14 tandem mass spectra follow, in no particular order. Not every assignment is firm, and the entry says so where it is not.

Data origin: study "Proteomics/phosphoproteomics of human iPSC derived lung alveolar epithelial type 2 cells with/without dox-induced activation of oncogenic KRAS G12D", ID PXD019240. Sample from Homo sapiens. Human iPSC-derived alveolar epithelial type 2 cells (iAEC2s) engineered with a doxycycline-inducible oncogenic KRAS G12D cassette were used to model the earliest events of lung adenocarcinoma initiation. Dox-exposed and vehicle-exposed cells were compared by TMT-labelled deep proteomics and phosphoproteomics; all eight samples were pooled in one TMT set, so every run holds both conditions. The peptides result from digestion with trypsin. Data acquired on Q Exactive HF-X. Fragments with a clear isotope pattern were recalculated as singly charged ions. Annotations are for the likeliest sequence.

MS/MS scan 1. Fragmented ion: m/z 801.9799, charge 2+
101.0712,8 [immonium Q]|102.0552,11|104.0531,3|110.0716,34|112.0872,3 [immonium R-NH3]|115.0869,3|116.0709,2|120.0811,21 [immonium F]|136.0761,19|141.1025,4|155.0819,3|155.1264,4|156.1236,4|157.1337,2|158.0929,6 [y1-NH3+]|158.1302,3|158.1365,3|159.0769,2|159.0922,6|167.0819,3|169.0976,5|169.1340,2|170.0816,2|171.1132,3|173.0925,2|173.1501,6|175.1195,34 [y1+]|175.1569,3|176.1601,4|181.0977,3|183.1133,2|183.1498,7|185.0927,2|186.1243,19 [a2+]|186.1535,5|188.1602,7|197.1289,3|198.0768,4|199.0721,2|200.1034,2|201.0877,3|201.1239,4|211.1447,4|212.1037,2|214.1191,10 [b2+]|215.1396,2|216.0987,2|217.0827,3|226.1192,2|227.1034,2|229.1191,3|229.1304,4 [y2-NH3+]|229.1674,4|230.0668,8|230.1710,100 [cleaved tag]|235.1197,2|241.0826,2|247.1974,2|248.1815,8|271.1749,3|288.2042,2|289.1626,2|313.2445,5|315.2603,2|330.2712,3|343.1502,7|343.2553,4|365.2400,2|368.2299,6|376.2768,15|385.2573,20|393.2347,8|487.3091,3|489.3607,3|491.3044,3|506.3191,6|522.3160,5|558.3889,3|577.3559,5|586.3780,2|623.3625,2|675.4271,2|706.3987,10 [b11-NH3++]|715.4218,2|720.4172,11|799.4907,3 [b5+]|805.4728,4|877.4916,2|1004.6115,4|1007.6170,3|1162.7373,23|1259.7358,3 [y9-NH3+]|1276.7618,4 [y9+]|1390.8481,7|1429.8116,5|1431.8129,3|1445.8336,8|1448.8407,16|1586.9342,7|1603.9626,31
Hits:
1) NVIDK[+229.1629]LAQFVAR	30%
2) [+229.1629]-ERALSVYGLPIR	5%

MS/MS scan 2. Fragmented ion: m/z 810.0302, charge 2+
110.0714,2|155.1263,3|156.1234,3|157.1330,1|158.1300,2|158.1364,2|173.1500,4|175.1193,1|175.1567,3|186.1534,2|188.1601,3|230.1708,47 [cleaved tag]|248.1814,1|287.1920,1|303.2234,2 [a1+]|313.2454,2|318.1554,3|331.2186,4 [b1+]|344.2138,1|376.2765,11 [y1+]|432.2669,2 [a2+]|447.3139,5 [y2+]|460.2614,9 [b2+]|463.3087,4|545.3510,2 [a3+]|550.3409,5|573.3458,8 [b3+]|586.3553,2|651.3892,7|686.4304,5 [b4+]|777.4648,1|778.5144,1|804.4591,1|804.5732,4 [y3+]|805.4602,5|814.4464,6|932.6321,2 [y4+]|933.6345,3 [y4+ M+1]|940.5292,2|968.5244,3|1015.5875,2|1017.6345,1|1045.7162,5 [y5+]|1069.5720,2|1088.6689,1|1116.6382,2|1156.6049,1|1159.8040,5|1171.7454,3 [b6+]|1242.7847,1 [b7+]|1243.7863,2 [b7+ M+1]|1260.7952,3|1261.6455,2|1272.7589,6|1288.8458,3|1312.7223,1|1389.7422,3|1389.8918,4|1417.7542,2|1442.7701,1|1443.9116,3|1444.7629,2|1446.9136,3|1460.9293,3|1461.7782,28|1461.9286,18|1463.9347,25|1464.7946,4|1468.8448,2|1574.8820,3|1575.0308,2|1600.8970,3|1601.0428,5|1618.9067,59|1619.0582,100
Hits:
1) [+229.1629]-TELIQK[+229.1629]AK[+229.1629] selected as M+1	90%
Molecular formula: C65[13C]12H135N14[15N]3O19
Species: Homo sapiens
Order not shown by the fragments: none

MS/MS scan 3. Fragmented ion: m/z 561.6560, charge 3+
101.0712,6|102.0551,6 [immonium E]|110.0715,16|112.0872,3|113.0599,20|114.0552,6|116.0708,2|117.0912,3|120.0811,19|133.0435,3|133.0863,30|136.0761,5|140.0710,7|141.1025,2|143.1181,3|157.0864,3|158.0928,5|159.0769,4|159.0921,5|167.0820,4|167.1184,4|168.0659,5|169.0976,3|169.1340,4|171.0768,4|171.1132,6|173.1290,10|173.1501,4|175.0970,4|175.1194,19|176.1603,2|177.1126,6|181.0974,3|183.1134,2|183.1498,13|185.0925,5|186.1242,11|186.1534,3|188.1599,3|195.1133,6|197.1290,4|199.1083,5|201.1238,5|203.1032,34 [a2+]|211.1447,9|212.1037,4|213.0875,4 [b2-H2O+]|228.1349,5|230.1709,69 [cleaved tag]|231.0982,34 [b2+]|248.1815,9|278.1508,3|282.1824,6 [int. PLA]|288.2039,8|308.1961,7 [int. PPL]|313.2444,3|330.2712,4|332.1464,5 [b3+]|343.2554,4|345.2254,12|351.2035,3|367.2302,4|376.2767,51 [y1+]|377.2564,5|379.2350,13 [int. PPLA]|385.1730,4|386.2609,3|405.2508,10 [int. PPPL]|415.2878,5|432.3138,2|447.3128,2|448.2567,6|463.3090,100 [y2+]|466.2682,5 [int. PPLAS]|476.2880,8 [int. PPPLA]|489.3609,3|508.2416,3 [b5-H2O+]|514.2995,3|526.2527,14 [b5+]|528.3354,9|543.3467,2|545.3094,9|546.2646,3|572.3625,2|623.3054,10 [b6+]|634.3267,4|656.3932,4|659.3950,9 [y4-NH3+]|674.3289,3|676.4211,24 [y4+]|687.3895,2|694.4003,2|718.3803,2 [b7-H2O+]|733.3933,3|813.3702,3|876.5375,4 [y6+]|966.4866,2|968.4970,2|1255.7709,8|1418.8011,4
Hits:
1) TETPPPLASLNVSK[+229.1629]	99%
Molecular formula: C72[13C]4H128N17[15N]O24
Mass error: +0.5 ppm
Species: Homo sapiens
Order not shown by the fragments: T1-E2, L7-A8, S9-L10, N11-V12

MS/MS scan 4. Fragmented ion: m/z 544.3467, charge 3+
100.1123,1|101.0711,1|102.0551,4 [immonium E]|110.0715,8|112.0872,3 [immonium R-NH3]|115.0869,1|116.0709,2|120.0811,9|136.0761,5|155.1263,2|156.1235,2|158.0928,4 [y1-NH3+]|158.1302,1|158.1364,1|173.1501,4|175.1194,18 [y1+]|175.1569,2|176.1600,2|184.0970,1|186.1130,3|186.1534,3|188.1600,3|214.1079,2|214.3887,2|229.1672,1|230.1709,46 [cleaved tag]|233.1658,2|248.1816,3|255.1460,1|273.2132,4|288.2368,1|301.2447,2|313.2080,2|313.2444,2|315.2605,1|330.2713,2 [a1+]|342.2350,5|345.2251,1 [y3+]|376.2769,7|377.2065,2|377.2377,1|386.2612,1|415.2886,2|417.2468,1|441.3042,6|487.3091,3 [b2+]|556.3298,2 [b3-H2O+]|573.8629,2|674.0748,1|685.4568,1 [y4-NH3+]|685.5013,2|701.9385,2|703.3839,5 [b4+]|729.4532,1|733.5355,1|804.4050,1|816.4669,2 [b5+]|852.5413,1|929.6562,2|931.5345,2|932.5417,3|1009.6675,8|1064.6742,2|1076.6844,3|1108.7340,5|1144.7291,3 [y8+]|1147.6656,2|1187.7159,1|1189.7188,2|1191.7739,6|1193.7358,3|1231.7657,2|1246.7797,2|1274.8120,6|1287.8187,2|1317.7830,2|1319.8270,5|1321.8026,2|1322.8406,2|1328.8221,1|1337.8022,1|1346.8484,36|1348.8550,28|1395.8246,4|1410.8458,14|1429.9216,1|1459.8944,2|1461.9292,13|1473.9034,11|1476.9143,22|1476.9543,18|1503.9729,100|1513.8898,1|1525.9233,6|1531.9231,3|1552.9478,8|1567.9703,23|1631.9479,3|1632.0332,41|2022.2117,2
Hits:
1) K[+229.1629]ESELLK[+229.1629]GLR	55%
2) [+229.1629]-KESELLK[+229.1629]GLR	10%

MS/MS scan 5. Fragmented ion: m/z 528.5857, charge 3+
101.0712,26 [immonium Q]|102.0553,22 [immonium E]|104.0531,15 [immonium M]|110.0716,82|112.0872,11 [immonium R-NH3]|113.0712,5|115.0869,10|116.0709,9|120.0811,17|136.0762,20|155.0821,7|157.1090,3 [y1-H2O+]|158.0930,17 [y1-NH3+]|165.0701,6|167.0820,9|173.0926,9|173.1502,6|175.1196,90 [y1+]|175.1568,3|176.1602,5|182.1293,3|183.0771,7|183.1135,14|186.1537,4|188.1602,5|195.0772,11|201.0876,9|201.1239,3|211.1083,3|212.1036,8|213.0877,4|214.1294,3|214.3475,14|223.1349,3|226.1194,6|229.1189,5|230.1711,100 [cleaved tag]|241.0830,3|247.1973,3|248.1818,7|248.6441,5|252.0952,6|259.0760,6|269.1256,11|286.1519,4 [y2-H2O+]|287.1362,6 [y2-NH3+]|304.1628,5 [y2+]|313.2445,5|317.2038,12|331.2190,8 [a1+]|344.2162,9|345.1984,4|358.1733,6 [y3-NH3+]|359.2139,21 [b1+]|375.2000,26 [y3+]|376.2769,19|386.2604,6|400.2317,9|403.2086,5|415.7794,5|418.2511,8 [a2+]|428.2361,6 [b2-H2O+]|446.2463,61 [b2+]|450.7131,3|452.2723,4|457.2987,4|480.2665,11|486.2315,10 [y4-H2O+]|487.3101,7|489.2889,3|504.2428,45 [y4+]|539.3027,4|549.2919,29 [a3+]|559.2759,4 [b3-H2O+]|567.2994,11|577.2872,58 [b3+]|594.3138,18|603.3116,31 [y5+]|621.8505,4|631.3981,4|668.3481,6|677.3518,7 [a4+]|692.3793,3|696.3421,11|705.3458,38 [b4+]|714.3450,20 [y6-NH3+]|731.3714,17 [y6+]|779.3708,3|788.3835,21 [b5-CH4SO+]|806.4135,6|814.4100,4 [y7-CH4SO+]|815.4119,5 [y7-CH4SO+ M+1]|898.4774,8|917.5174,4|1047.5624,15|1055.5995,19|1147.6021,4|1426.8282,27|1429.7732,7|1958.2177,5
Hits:
1) [+229.1629]-ESMQM[+15.9949]QVEAER selected as M+1	99%
Molecular formula: C60[13C]4H108N17[15N]O24S2
Species: Homo sapiens
Order not shown by the fragments: none

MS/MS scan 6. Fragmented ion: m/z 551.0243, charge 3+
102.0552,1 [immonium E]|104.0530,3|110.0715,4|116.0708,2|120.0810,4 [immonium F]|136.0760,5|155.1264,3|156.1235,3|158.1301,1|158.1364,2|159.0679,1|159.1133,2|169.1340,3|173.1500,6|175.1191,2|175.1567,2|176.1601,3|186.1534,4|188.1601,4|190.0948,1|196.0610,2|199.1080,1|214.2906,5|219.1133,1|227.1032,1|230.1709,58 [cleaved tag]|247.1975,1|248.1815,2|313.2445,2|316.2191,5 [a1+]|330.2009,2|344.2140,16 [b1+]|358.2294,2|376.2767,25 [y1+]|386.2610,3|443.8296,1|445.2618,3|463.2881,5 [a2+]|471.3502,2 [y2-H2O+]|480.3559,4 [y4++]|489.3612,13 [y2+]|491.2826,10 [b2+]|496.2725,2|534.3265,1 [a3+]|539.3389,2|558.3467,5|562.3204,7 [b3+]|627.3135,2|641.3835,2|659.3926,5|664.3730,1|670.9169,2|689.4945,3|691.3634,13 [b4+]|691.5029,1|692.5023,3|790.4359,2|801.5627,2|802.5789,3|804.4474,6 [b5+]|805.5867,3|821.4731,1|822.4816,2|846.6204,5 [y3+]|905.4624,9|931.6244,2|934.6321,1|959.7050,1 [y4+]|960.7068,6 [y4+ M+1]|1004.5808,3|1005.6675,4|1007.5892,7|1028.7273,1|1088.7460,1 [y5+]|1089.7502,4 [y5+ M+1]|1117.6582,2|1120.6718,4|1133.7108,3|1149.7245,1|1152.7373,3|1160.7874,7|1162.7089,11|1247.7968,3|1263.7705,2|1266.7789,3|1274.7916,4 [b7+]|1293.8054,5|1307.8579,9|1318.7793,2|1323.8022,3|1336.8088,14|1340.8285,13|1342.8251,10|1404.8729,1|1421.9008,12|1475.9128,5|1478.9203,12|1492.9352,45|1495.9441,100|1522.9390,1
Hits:
1) [+229.1629]-NFAELK[+229.1629]IK[+229.1629] selected as M+1	99%
Molecular formula: C69[13C]12H135N14[15N]3O18
Species: Homo sapiens
Order not shown by the fragments: none

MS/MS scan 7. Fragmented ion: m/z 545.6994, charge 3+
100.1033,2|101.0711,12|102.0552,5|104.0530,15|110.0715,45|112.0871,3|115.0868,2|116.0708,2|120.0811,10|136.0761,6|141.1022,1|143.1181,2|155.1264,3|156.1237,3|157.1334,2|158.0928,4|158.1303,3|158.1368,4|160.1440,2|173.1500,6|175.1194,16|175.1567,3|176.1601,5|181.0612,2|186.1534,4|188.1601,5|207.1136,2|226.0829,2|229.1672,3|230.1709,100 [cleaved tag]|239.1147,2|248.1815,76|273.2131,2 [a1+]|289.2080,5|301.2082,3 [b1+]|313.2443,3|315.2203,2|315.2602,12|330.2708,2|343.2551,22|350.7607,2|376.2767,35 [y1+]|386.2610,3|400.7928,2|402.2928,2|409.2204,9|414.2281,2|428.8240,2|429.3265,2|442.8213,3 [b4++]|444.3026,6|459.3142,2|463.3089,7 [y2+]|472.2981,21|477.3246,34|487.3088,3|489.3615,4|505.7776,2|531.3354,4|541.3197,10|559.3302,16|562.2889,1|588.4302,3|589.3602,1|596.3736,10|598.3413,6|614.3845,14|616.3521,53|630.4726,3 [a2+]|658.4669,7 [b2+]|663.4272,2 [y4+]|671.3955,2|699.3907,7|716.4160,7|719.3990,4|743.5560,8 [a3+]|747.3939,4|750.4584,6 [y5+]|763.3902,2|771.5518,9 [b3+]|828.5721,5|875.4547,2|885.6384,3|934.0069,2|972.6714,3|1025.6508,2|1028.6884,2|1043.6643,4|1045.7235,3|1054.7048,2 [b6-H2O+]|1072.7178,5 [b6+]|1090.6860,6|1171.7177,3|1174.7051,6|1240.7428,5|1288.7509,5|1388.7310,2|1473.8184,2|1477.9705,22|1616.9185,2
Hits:
1) [+229.1629]-AK[+229.1629]LISTVSK[+229.1629] selected as M+1	95%
Molecular formula: C66[13C]12H139N14[15N]3O19
Species: Homo sapiens
Order not shown by the fragments: none

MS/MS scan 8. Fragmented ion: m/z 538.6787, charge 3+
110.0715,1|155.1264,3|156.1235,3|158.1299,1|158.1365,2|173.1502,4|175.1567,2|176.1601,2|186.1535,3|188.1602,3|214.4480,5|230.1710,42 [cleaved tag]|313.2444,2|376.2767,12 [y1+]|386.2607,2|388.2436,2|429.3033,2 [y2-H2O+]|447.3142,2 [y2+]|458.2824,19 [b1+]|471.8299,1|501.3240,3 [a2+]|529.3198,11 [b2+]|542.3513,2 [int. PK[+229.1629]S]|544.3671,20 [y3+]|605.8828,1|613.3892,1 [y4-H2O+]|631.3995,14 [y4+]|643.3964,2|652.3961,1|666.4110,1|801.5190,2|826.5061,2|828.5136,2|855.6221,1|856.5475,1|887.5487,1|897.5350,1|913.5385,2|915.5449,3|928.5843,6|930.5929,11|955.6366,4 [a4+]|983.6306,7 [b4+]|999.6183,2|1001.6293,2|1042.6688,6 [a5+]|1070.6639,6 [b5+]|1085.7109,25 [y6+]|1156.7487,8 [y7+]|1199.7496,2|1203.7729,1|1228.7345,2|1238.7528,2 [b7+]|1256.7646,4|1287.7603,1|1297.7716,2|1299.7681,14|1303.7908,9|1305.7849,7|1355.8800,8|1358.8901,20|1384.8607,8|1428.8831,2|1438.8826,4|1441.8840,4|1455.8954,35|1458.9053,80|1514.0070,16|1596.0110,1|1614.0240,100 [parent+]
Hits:
1) [+229.1629]-K[+100.0160]APK[+229.1629]SPAK[+229.1629]	90%
Molecular formula: C65[13C]12H131N14[15N]3O19
Mass error: +1.4 ppm
Species: Homo sapiens
Order not shown by the fragments: P3-K4

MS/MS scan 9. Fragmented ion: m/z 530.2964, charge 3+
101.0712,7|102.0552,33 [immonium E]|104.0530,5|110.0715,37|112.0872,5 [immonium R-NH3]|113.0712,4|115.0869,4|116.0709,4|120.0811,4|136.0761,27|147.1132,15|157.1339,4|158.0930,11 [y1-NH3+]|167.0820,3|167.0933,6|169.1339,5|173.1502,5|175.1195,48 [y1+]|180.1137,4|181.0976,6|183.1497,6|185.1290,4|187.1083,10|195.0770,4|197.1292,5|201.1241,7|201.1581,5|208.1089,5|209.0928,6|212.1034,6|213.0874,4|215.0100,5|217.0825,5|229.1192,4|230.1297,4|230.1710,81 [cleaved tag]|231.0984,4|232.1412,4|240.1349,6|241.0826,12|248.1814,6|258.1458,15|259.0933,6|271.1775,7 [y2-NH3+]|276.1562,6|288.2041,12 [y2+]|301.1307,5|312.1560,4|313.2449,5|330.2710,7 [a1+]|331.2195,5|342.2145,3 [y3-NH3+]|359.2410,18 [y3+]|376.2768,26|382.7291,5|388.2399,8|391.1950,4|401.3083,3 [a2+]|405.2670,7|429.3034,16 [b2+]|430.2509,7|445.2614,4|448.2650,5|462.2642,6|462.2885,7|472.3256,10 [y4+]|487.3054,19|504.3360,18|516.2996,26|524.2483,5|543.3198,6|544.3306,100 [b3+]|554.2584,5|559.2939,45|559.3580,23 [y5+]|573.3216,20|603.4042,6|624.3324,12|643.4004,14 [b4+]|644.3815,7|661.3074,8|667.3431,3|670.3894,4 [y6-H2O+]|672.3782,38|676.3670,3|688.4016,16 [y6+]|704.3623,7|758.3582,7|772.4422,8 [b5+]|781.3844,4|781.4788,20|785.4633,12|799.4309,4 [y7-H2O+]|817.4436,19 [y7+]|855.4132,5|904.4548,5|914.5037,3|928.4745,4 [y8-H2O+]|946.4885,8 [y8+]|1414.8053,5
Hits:
1) K[+229.1629]ADVEEESLALR	95%
Molecular formula: C65[13C]4H118N17[15N]O24
Mass error: +0.2 ppm
Species: Homo sapiens
Order not shown by the fragments: K1-A2

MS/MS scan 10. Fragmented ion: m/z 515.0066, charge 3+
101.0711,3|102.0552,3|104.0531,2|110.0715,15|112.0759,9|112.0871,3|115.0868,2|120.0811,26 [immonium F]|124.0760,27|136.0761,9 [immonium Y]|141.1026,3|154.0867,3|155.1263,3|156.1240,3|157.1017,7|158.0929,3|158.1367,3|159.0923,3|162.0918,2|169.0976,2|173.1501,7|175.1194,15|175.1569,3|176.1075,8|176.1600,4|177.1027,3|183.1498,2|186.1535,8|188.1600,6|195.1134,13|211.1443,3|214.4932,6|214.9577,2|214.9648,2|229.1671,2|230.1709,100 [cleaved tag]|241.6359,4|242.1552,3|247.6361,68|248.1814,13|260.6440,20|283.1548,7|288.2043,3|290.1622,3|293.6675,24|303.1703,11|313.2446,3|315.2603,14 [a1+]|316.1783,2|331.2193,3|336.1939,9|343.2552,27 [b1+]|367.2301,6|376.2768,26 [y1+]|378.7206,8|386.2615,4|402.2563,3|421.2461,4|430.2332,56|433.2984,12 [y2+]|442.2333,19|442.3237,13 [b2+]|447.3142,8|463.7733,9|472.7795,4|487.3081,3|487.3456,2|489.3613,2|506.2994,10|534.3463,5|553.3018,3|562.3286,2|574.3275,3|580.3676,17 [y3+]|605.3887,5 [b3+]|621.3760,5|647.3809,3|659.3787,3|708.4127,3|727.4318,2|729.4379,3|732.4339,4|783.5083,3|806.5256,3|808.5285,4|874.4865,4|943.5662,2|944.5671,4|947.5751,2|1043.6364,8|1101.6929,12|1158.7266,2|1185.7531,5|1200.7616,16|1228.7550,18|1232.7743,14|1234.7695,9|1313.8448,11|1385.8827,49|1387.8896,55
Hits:
1) [+229.1629]-LVYK[+229.1629]FGK[+229.1629] selected as M+1	80%

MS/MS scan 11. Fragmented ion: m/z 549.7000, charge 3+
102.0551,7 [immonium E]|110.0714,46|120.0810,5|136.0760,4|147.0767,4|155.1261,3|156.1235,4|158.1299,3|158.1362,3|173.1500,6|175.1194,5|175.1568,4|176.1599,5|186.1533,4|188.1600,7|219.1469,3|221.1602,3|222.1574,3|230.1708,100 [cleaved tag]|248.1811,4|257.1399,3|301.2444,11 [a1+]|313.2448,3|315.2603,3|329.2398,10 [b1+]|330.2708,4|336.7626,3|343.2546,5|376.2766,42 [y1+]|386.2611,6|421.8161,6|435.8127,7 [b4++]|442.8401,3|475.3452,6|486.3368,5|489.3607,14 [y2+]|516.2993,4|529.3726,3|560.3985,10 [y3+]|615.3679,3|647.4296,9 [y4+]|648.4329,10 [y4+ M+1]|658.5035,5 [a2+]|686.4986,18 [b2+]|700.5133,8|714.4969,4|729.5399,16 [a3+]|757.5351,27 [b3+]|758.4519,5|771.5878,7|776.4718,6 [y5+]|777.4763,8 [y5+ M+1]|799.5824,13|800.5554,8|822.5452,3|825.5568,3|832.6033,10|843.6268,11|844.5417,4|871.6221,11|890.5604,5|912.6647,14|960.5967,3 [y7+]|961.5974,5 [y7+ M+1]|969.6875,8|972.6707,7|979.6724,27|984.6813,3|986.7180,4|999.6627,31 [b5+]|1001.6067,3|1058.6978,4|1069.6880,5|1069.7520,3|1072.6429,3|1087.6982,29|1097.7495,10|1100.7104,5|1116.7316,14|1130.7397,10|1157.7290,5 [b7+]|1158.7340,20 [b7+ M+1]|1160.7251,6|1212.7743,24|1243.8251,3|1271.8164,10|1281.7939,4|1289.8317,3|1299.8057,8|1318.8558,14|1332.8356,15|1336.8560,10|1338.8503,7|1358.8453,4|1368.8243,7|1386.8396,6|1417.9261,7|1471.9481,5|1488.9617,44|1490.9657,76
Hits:
1) [+229.1629]-VK[+229.1629]ALESALK[+229.1629] selected as M+1	99%
Molecular formula: C67[13C]12H139N14[15N]3O19
Order not shown by the fragments: none

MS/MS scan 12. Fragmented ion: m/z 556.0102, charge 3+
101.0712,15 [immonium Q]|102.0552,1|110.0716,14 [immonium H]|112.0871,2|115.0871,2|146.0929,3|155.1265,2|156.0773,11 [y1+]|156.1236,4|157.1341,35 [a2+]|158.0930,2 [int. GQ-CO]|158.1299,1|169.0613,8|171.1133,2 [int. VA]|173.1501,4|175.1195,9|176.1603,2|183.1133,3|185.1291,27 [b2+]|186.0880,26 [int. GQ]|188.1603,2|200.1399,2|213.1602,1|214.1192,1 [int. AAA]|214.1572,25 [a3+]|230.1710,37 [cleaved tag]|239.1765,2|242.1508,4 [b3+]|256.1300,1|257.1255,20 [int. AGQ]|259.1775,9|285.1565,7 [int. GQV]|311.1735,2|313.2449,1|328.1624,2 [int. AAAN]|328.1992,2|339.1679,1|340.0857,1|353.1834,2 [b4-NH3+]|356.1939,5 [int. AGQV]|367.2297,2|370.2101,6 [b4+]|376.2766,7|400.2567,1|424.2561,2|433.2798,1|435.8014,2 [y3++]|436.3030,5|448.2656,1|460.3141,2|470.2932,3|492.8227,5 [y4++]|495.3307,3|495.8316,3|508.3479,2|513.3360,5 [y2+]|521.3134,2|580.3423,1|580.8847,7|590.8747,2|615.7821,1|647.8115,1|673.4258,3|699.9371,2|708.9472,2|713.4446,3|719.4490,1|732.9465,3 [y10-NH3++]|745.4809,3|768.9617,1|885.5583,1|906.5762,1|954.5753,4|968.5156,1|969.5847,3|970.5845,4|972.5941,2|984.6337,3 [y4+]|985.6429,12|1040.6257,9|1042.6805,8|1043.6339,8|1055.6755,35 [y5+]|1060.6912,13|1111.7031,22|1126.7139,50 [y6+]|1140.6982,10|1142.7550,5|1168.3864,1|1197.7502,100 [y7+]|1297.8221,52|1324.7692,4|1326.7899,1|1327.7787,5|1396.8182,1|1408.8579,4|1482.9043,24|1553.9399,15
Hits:
1) IAGQVAAANK[+229.1629]K[+229.1629]H	99%
Molecular formula: C68[13C]8H130N20[15N]2O19
Mass error: -0.2 ppm
Species: Homo sapiens
Order not shown by the fragments: I1-A2

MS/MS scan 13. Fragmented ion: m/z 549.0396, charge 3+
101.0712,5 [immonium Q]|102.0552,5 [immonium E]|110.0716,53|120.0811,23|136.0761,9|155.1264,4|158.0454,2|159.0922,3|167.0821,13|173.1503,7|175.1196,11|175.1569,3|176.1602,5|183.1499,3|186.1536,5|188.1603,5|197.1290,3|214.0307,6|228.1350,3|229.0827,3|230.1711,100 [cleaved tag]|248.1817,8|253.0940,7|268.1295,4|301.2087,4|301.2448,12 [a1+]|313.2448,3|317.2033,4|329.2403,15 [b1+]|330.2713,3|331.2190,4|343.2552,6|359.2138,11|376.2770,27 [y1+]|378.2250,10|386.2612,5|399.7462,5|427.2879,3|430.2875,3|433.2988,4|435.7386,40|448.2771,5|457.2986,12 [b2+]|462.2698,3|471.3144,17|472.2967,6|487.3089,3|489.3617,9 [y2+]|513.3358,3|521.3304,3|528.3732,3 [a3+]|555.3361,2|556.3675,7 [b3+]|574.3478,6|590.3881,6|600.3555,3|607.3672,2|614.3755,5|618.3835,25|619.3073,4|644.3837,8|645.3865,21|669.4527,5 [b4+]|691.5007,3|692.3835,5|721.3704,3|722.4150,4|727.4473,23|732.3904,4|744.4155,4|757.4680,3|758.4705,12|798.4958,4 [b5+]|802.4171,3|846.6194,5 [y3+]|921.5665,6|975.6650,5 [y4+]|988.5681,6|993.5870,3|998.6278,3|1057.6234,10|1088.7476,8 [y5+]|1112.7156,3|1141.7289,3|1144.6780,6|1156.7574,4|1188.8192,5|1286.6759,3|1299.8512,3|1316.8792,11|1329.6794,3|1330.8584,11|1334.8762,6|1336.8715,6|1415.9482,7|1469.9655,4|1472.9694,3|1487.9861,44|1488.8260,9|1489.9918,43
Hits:
1) [+229.1629]-VQVLEK[+229.1629]LK[+229.1629] selected as M+1	90%
Molecular formula: C68[13C]12H141N14[15N]3O18
Species: Homo sapiens
Order not shown by the fragments: none

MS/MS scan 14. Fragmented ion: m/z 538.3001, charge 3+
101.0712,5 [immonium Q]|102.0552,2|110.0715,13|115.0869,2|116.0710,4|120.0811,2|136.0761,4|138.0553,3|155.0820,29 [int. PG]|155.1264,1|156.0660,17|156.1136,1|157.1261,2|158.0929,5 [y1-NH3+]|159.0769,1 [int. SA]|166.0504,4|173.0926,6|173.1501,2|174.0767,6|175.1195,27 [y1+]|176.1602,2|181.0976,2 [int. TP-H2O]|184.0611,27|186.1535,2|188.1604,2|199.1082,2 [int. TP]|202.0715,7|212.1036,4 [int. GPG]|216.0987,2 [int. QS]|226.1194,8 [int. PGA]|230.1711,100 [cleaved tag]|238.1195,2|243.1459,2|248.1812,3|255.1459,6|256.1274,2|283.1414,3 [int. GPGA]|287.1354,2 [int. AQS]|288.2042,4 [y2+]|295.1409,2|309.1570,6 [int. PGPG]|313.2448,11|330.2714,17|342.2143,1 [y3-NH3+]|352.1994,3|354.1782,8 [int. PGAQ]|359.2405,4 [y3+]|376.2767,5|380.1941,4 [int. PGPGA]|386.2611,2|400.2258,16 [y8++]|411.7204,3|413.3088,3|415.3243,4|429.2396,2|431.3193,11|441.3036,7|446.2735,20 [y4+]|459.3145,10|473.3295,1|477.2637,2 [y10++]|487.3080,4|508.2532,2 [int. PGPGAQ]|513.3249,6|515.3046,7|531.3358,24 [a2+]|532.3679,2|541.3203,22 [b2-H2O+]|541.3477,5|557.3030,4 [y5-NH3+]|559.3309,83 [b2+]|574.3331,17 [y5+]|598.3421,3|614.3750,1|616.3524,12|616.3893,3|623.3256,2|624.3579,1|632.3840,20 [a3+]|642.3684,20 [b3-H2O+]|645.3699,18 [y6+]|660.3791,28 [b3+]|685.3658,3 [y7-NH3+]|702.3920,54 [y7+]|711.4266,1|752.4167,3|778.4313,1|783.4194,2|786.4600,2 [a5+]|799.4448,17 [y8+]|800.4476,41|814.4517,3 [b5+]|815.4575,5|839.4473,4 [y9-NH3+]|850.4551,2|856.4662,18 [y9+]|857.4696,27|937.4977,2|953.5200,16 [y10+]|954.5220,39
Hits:
1) [+229.1629]-TK[+100.0160]TPGPGAQSALR	90%
Molecular formula: C66[13C]4H118N19[15N]O23
Mass error: +0.1 ppm
Species: Homo sapiens
Order not shown by the fragments: T1-K2